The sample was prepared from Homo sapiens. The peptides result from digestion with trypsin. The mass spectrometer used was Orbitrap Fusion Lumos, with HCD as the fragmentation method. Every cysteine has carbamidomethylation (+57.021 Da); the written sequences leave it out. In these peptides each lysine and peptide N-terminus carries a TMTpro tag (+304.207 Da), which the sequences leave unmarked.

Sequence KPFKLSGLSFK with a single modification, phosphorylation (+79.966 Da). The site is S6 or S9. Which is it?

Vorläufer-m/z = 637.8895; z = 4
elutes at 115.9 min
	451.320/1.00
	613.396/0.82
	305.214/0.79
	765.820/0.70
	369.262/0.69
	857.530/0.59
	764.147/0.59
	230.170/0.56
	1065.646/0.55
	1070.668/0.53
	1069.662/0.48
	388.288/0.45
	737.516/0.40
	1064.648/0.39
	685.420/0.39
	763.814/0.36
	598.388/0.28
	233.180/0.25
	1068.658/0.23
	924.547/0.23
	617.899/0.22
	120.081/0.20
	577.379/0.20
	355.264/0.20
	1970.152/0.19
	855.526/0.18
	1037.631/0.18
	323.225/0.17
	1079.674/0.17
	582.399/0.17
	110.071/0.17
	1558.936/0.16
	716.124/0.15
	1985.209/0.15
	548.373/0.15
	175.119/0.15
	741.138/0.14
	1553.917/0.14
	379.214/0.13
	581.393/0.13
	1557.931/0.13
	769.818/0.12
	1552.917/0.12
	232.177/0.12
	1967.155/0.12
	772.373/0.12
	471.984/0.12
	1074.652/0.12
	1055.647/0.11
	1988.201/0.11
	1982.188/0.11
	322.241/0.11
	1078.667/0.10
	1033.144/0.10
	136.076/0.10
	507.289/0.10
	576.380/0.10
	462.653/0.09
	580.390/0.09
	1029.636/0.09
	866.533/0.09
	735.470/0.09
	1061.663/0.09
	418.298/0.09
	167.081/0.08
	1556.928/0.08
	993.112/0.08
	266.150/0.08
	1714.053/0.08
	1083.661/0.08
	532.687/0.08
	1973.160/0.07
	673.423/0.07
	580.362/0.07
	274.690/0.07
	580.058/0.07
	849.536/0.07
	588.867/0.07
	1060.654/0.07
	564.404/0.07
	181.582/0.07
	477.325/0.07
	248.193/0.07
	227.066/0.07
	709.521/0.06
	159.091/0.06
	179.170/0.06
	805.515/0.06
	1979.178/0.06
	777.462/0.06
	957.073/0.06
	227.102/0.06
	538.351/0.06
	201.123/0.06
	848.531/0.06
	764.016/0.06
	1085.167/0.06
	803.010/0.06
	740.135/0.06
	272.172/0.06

Ion(s) y3 at 685.420 and y5 at 855.526: match for S6, no match for S9. The residue carrying it is S6: KPFKLS[+79.9663]GLSFK.

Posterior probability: 99%
Explained peaks:
mz,ion
451.320,y1
598.388,y2
685.420,y3
855.526,y5
737.516,b1
369.262,b1^2
471.984,b4^3
764.016,b5^2
924.547,y6-H3PO4
1037.631,y7-H3PO4
735.470,y8-H3PO4^2
1714.053,y10-H3PO4
857.530,y10-H3PO4^2
709.521,a1
613.396,prec-H3PO4^4
120.081,imm. F
305.214,cleaved tag